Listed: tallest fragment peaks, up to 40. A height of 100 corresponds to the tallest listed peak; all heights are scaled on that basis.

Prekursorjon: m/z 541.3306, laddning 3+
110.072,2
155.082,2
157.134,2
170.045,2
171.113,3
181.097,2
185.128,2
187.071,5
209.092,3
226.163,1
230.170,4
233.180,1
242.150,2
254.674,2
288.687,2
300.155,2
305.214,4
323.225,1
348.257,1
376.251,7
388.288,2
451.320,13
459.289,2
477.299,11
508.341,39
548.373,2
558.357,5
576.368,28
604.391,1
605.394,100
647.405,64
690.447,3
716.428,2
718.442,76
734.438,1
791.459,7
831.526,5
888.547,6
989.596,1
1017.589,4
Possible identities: {"(tmtpro)-ATVAAIGEPGK(tmtpro)": "99%"}
Molecular formula: C60[13C]14H126N14[15N]4O21
Precursor error: +0.2 ppm
Matched intensity: 96%
Bond coverage: 10 of 10
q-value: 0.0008
Source protein: Myosin heavy chain, cardiac muscle isoform isoform X3 (LOC103050634, A0A9F2QWV4)
Residues: 283-293
Precursor neutral mass: 1620.970 Da
Ion assignments: 451.320 y1; 226.163 y1 2+; 508.341 y2; 254.674 y2 2+; 605.394 y3; 734.438 y4; 791.459 y5; 376.251 b1; 477.299 b2; 576.368 b3; 647.405 b4; 718.442 b5; 831.526 b6; 888.547 b7; 1017.589 b8; 716.428 y4-H2O; 459.289 b2-H2O; 558.357 b3-H2O; 348.257 a1; 548.373 a3; 690.447 a5; 989.596 a8; 155.082 internal PG; 157.134 internal AI-CO; 171.113 internal VA; 185.128 internal AI; 187.071 internal GE; 242.150 internal VAA; 300.155 internal IGE; 305.214 whole tag

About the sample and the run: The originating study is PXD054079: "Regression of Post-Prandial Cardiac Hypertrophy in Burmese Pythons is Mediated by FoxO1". Sample organism: Python bivittatus. Sample conditions: material: heart ventricle tissue; mixed: pooled feeding timepoints (TMT multiplex). Protein digestion was performed with trypsin. The spectra were recorded on Q Exactive HF-X. Where isotope peaks gave a fragment's charge, it was converted to its singly charged m/z.